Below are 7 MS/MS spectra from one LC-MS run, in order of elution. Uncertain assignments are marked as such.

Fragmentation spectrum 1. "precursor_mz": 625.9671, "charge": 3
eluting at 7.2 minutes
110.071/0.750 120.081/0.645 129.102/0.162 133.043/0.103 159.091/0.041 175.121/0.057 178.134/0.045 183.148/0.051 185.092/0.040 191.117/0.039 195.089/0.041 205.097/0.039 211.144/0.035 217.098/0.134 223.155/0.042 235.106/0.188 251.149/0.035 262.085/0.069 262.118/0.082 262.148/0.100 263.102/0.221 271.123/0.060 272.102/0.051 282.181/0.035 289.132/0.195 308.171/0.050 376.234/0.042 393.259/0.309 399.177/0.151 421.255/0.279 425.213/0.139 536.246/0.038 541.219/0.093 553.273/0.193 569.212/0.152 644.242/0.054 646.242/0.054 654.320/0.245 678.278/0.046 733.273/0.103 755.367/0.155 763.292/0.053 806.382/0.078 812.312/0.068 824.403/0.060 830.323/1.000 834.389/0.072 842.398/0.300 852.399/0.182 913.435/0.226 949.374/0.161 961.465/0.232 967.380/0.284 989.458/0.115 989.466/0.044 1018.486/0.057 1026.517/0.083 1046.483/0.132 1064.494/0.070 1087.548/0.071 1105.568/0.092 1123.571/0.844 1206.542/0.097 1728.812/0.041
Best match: FDTTC(+57.02)KPLASTTQYSR 0.99
Assigned peaks:
110.071/0.750(n/a) 120.081/0.645(F immonium) 129.102/0.162(n/a) 133.043/0.103(C(cam) immonium) 159.091/0.041(n/a) 175.121/0.057(y1+) 178.134/0.045(n/a) 183.148/0.051(n/a) 185.092/0.040(n/a) 191.117/0.039(n/a) 195.089/0.041(n/a) 205.097/0.039(n/a) 211.144/0.035(n/a) 217.098/0.134(n/a) 223.155/0.042(n/a) 235.106/0.188(a2+) 251.149/0.035(n/a) 262.085/0.069(n/a) 262.118/0.082(n/a) 262.148/0.100(y2+) 263.102/0.221(b2+) 271.123/0.060(n/a) 272.102/0.051(n/a) 282.181/0.035(internal-PLA) 289.132/0.195(n/a) 308.171/0.050(n/a) 376.234/0.042(n/a) 393.259/0.309(n/a) 399.177/0.151(n/a) 421.255/0.279(n/a) 425.213/0.139(y3+) 536.246/0.038(y4-NH3+) 541.219/0.093(n/a) 553.273/0.193(y4+) 569.212/0.152(n/a) 644.242/0.054(n/a) 646.242/0.054(n/a) 654.320/0.245(y5+) 678.278/0.046(n/a) 733.273/0.103(n/a) 755.367/0.155(y6+) 763.292/0.053(n/a) 806.382/0.078(n/a) 812.312/0.068(n/a) 824.403/0.060(n/a) 830.323/1.000(n/a) 834.389/0.072(n/a) 842.398/0.300(y7+) 852.399/0.182(n/a) 913.435/0.226(y8+) 949.374/0.161(n/a) 961.465/0.232(n/a) 967.380/0.284(n/a) 989.458/0.115(n/a) 989.466/0.044(n/a) 1018.486/0.057(n/a) 1026.517/0.083(y9+) 1046.483/0.132(n/a) 1064.494/0.070(n/a) 1087.548/0.071(n/a) 1105.568/0.092(y10-H2O+) 1123.571/0.844(y10+) 1206.542/0.097(n/a) 1728.812/0.041(y15+)

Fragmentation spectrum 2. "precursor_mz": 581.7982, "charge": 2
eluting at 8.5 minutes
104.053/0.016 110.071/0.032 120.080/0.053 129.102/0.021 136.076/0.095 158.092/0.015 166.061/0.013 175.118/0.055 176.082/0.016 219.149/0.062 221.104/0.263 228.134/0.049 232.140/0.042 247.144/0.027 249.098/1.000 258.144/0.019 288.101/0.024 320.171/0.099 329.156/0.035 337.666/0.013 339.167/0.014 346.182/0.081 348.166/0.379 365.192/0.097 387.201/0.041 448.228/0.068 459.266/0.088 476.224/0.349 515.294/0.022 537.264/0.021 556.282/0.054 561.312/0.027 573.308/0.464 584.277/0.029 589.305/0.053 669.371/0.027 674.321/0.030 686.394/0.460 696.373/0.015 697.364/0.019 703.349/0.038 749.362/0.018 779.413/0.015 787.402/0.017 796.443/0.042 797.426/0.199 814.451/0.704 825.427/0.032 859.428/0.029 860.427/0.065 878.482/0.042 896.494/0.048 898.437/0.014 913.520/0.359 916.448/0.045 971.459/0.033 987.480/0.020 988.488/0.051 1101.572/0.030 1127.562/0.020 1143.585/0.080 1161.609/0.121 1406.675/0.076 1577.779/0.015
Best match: FVEIHFNEK 0.90
Assigned peaks:
104.053/0.016(n/a) 110.071/0.032(H immonium) 120.080/0.053(F immonium) 129.102/0.021(y1-H2O+) 136.076/0.095(n/a) 158.092/0.015(n/a) 166.061/0.013(n/a) 175.118/0.055(n/a) 176.082/0.016(n/a) 219.149/0.062(a2+) 221.104/0.263(n/a) 228.134/0.049(n/a) 232.140/0.042(n/a) 247.144/0.027(b2+) 249.098/1.000(n/a) 258.144/0.019(y2-H2O+) 288.101/0.024(n/a) 320.171/0.099(n/a) 329.156/0.035(y5-NH3++) 337.666/0.013(y5++) 339.167/0.014(n/a) 346.182/0.081(n/a) 348.166/0.379(n/a) 365.192/0.097(n/a) 387.201/0.041(b6++) 448.228/0.068(n/a) 459.266/0.088(n/a) 476.224/0.349(n/a) 515.294/0.022(n/a) 537.264/0.021(y4+) 556.282/0.054(n/a) 561.312/0.027(n/a) 573.308/0.464(n/a) 584.277/0.029(n/a) 589.305/0.053(n/a) 669.371/0.027(n/a) 674.321/0.030(y5+) 686.394/0.460(n/a) 696.373/0.015(n/a) 697.364/0.019(n/a) 703.349/0.038(n/a) 749.362/0.018(n/a) 779.413/0.015(n/a) 787.402/0.017(y6+) 796.443/0.042(n/a) 797.426/0.199(n/a) 814.451/0.704(n/a) 825.427/0.032(n/a) 859.428/0.029(n/a) 860.427/0.065(n/a) 878.482/0.042(n/a) 896.494/0.048(n/a) 898.437/0.014(y7-H2O+) 913.520/0.359(n/a) 916.448/0.045(y7+) 971.459/0.033(n/a) 987.480/0.020(n/a) 988.488/0.051(n/a) 1101.572/0.030(n/a) 1127.562/0.020(n/a) 1143.585/0.080(n/a) 1161.609/0.121(n/a) 1406.675/0.076(n/a) 1577.779/0.015(n/a)

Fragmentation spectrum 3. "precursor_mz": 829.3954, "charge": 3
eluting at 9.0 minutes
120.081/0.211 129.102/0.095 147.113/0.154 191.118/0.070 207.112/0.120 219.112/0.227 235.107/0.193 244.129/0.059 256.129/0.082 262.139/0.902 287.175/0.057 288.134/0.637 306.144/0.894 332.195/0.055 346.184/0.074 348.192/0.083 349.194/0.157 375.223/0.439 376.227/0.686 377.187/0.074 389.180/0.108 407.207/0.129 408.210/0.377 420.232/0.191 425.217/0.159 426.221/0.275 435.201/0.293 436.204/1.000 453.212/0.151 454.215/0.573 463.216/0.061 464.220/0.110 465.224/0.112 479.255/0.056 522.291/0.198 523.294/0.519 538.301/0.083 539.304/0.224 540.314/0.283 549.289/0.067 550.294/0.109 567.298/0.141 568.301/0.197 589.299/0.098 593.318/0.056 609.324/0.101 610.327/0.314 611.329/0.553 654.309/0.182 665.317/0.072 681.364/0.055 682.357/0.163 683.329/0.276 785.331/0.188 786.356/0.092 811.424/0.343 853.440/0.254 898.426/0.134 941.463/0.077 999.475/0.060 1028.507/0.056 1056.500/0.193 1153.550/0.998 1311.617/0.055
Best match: IPYQSPVSSSESAPGTIMNGHGGGR 0.90
Assigned peaks:
120.081/0.211(n/a) 129.102/0.095(n/a) 147.113/0.154(n/a) 191.118/0.070(n/a) 207.112/0.120(n/a) 219.112/0.227(n/a) 235.107/0.193(n/a) 244.129/0.059(n/a) 256.129/0.082(n/a) 262.139/0.902(n/a) 287.175/0.057(n/a) 288.134/0.637(n/a) 306.144/0.894(n/a) 332.195/0.055(n/a) 346.184/0.074(y4+) 348.192/0.083(n/a) 349.194/0.157(n/a) 375.223/0.439(n/a) 376.227/0.686(n/a) 377.187/0.074(n/a) 389.180/0.108(n/a) 407.207/0.129(n/a) 408.210/0.377(n/a) 420.232/0.191(n/a) 425.217/0.159(n/a) 426.221/0.275(n/a) 435.201/0.293(n/a) 436.204/1.000(n/a) 453.212/0.151(n/a) 454.215/0.573(n/a) 463.216/0.061(n/a) 464.220/0.110(n/a) 465.224/0.112(n/a) 479.255/0.056(n/a) 522.291/0.198(n/a) 523.294/0.519(n/a) 538.301/0.083(n/a) 539.304/0.224(n/a) 540.314/0.283(n/a) 549.289/0.067(n/a) 550.294/0.109(n/a) 567.298/0.141(n/a) 568.301/0.197(n/a) 589.299/0.098(b5+) 593.318/0.056(n/a) 609.324/0.101(n/a) 610.327/0.314(n/a) 611.329/0.553(n/a) 654.309/0.182(y7+) 665.317/0.072(n/a) 681.364/0.055(n/a) 682.357/0.163(n/a) 683.329/0.276(n/a) 785.331/0.188(n/a) 786.356/0.092(n/a) 811.424/0.343(n/a) 853.440/0.254(n/a) 898.426/0.134(y9+) 941.463/0.077(b9-H2O+) 999.475/0.060(y10+) 1028.507/0.056(b10-H2O+) 1056.500/0.193(y11+) 1153.550/0.998(y12+) 1311.617/0.055(y14+)

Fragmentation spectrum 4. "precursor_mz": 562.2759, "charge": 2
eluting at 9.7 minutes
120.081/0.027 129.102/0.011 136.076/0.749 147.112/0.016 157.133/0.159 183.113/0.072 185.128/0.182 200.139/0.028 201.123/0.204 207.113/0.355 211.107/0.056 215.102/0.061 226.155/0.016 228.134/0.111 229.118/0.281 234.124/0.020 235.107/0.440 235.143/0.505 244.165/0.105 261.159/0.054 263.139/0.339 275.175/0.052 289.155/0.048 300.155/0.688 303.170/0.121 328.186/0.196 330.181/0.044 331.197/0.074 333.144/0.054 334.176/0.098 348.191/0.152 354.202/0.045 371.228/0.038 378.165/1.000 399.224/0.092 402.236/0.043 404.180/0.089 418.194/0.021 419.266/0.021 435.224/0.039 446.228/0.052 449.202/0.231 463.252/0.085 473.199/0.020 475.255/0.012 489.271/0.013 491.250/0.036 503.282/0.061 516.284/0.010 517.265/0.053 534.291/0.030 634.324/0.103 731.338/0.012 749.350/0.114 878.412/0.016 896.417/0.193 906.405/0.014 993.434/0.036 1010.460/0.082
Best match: LNFDMTASPK 0.90
Assigned peaks:
120.081/0.027(F immonium) 129.102/0.011(y1-H2O+) 136.076/0.749(n/a) 147.112/0.016(y1+) 157.133/0.159(n/a) 183.113/0.072(n/a) 185.128/0.182(n/a) 200.139/0.028(a2+) 201.123/0.204(n/a) 207.113/0.355(n/a) 211.107/0.056(b2-NH3+) 215.102/0.061(n/a) 226.155/0.016(y2-H2O+) 228.134/0.111(b2+) 229.118/0.281(n/a) 234.124/0.020(n/a) 235.107/0.440(n/a) 235.143/0.505(n/a) 244.165/0.105(y2+) 261.159/0.054(n/a) 263.139/0.339(n/a) 275.175/0.052(n/a) 289.155/0.048(n/a) 300.155/0.688(n/a) 303.170/0.121(n/a) 328.186/0.196(n/a) 330.181/0.044(n/a) 331.197/0.074(y3+) 333.144/0.054(n/a) 334.176/0.098(n/a) 348.191/0.152(n/a) 354.202/0.045(n/a) 371.228/0.038(n/a) 378.165/1.000(n/a) 399.224/0.092(n/a) 402.236/0.043(y4+) 404.180/0.089(n/a) 418.194/0.021(n/a) 419.266/0.021(n/a) 435.224/0.039(n/a) 446.228/0.052(n/a) 449.202/0.231(n/a) 463.252/0.085(n/a) 473.199/0.020(b4-NH3+) 475.255/0.012(n/a) 489.271/0.013(n/a) 491.250/0.036(n/a) 503.282/0.061(y5+) 516.284/0.010(n/a) 517.265/0.053(n/a) 534.291/0.030(n/a) 634.324/0.103(y6+) 731.338/0.012(y7-H2O+) 749.350/0.114(y7+) 878.412/0.016(y8-H2O+) 896.417/0.193(y8+) 906.405/0.014(n/a) 993.434/0.036(y9-NH3+) 1010.460/0.082(y9+)

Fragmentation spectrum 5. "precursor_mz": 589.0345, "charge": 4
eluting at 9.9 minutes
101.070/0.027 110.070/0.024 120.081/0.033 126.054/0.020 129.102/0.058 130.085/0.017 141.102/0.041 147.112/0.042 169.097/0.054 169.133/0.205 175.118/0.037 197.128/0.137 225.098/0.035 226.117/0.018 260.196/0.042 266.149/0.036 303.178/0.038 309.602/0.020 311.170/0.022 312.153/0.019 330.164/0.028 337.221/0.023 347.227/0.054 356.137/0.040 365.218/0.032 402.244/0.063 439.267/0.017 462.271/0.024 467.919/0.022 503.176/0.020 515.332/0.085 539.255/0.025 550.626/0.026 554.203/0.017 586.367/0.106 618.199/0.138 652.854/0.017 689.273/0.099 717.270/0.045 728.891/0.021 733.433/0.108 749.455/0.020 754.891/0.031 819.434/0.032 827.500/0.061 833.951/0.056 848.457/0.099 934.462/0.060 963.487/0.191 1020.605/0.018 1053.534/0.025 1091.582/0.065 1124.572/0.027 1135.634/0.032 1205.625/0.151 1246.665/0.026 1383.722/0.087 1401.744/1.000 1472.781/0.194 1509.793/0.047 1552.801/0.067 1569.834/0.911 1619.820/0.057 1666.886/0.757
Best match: SHMM(+15.99)DVQGSTQDSAIKDFVLK 0.80 / SHM(+15.99)MDVQGSTQDSAIKDFVLK 0.05
Assigned peaks (best match):
101.070/0.027(Q immonium) 110.070/0.024(H immonium) 120.081/0.033(F immonium) 126.054/0.020(n/a) 129.102/0.058(y1-H2O+) 130.085/0.017(y1-NH3+) 141.102/0.041(n/a) 147.112/0.042(y1+) 169.097/0.054(n/a) 169.133/0.205(n/a) 175.118/0.037(n/a) 197.128/0.137(n/a) 225.098/0.035(b2+) 226.117/0.018(n/a) 260.196/0.042(y2+) 266.149/0.036(n/a) 303.178/0.038(n/a) 309.602/0.020(b5++) 311.170/0.022(n/a) 312.153/0.019(n/a) 330.164/0.028(n/a) 337.221/0.023(n/a) 347.227/0.054(n/a) 356.137/0.040(b3+) 365.218/0.032(n/a) 402.244/0.063(n/a) 439.267/0.017(n/a) 462.271/0.024(n/a) 467.919/0.022(n/a) 503.176/0.020(b4+) 515.332/0.085(n/a) 539.255/0.025(n/a) 550.626/0.026(n/a) 554.203/0.017(b5-CH4SO+) 586.367/0.106(n/a) 618.199/0.138(b5+) 652.854/0.017(n/a) 689.273/0.099(a6+) 717.270/0.045(b6+) 728.891/0.021(n/a) 733.433/0.108(n/a) 749.455/0.020(y6+) 754.891/0.031(y14++) 819.434/0.032(n/a) 827.500/0.061(n/a) 833.951/0.056(n/a) 848.457/0.099(n/a) 934.462/0.060(n/a) 963.487/0.191(n/a) 1020.605/0.018(y9+) 1053.534/0.025(n/a) 1091.582/0.065(n/a) 1124.572/0.027(n/a) 1135.634/0.032(y10+) 1205.625/0.151(n/a) 1246.665/0.026(y11-NH3+) 1383.722/0.087(n/a) 1401.744/1.000(n/a) 1472.781/0.194(n/a) 1509.793/0.047(n/a) 1552.801/0.067(n/a) 1569.834/0.911(n/a) 1619.820/0.057(y15-NH3+) 1666.886/0.757(n/a)

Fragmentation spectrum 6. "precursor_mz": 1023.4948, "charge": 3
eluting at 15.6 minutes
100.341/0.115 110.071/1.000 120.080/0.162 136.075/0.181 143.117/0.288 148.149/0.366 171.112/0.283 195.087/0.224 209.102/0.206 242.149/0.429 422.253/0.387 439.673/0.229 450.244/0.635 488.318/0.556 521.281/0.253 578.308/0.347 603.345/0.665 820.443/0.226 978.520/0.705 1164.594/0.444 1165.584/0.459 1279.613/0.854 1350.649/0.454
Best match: AVAAHQLFDASGHGLNEADADFLDDLLSR 0.90
Assigned peaks:
100.341/0.115(n/a) 110.071/1.000(H immonium) 120.080/0.162(F immonium) 136.075/0.181(n/a) 143.117/0.288(a2+) 148.149/0.366(n/a) 171.112/0.283(b2+) 195.087/0.224(internal-GH) 209.102/0.206(internal-AH) 242.149/0.429(b3+) 422.253/0.387(a5+) 439.673/0.229(n/a) 450.244/0.635(b5+) 488.318/0.556(y4+) 521.281/0.253(n/a) 578.308/0.347(b6+) 603.345/0.665(y5+) 820.443/0.226(b8-H2O+) 978.520/0.705(y8+) 1164.594/0.444(y10+) 1165.584/0.459(n/a) 1279.613/0.854(y11+) 1350.649/0.454(y12+)

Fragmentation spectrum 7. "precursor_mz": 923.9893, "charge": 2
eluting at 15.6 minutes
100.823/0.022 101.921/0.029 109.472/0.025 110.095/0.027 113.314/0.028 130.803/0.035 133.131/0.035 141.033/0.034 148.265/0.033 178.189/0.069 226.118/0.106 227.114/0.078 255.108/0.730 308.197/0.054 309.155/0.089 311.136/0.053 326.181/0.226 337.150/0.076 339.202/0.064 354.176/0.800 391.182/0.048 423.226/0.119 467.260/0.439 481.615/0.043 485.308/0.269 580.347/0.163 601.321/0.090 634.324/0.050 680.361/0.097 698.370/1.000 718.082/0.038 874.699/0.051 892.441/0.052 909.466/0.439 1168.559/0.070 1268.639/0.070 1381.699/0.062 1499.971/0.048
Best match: not identified

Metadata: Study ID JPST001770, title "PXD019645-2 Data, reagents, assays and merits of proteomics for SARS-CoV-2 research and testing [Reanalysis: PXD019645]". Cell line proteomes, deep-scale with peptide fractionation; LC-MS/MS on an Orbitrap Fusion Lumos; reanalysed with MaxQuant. Proteins were proteolysed with trypsin. Measurements were performed with Orbitrap Fusion Lumos as the instrument.